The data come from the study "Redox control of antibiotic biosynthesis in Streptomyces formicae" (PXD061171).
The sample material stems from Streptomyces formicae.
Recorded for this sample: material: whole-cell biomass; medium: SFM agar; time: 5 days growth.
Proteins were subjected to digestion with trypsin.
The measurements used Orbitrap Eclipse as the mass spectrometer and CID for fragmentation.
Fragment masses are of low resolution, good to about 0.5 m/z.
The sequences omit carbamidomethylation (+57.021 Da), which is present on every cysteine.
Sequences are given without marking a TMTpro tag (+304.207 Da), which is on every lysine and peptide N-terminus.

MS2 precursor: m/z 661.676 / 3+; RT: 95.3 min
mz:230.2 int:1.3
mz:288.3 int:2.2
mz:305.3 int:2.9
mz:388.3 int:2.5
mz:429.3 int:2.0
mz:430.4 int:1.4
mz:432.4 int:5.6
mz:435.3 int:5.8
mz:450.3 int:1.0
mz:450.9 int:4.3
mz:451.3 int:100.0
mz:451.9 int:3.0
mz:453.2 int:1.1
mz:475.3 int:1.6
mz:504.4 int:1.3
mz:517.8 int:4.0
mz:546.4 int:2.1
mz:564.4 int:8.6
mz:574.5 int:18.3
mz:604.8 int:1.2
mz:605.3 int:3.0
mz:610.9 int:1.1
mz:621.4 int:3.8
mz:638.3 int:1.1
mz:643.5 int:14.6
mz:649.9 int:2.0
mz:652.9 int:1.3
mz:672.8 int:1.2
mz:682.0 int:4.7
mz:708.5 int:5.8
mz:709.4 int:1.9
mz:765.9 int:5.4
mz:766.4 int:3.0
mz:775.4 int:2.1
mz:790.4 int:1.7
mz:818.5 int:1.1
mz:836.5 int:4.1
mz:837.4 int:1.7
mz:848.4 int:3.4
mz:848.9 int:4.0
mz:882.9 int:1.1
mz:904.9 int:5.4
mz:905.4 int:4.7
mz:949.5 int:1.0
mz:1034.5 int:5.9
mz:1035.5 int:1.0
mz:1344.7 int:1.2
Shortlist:
#1 GLADEDELQSWFIR [firm, 99%]
Modified residues: only the fixed ones; Monoisotopic mass: 1982.0070 Da; Explained intensity: 37%; Bond coverage: 9 of 13; Termini: one end was not made by the enzyme
Assigned peaks: y(2) +IR = 288.3, y(3) +F = 435.3, y(4) +W = 621.4, y(5) +S = 708.5, y(6) +Q = 836.5, y(7) +L = 949.5, b(3) +GLA = 546.4, b(6) +DED = 905.4, b(7) +E = 1034.5, b(7)++ = 517.8, b(8)++ +L = 574.5, b(10)++ +QS = 682.0, b(12)++ +WF = 848.4, b(13)++ +I = 904.9, b(4)-H2O = 643.5, b(11)-H2O++ = 765.9, y(5) 13C = 709.4, y(6) 13C = 837.4, b(7) 13C = 1035.5